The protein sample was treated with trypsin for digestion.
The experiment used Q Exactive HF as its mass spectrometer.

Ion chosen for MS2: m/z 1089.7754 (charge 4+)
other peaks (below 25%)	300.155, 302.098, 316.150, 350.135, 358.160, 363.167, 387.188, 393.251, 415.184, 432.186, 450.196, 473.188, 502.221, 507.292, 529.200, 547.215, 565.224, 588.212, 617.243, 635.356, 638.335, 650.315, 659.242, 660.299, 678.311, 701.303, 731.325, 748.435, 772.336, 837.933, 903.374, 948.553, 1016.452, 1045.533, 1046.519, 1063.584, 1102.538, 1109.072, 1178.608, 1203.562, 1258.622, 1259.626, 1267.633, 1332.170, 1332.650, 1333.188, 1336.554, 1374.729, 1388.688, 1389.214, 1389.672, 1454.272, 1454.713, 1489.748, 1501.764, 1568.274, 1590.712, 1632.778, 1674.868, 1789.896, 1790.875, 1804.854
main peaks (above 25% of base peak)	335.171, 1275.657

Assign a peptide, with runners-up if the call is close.
TGGFSDLADDIEDLMLETTDKWLDGKDVPDDSILQNFVK
Match confidence: 0.99

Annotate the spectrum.
int DLA = 300.155; int ADD = 302.098; int SDL = 316.150; a4 = 335.171; int FSD = 350.135; int DIE = 358.160; b4 = 363.167; int SDLA = 387.188; y3 = 393.251; int DLAD = 415.184; b5-H2O = 432.186; b5 = 450.196; int DDIE = 473.188; y4 = 507.292; b6-H2O = 547.215; b6 = 565.224; y5 = 635.356; y11 2+ = 638.335; a7 = 650.315; b7-H2O = 660.299; b7 = 678.311; b8-H2O = 731.325; y6 = 748.435; y15 2+ = 837.933; y8 = 948.553; y9 = 1063.584; y19 2+ = 1109.072; y10 = 1178.608; b33 3+ = 1203.562; y11-NH3 = 1258.622; y22 2+ = 1267.633; y11 = 1275.657; y23 2+ = 1332.170; b13 = 1336.554; y12 = 1374.729; y24 2+ = 1388.688; y13 = 1489.748; y26-H2O 2+ = 1501.764; y27 2+ = 1568.274; y28 2+ = 1632.778; y15 = 1674.868; y16 = 1789.896; b33 2+ = 1804.854

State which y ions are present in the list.
y3, y4, y5, y6, y8, y9, y10, y11, y12, y13, y15, y16, y19, y22, y23, y24, y27 and y28.

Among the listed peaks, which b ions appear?
b4, b5, b6, b7, b13 and b33.

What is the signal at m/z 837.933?
The ion observed at m/z 837.933 is y15 2+. It represents the last 15 residues (GKDVPDDSILQNFVK), charge 2+.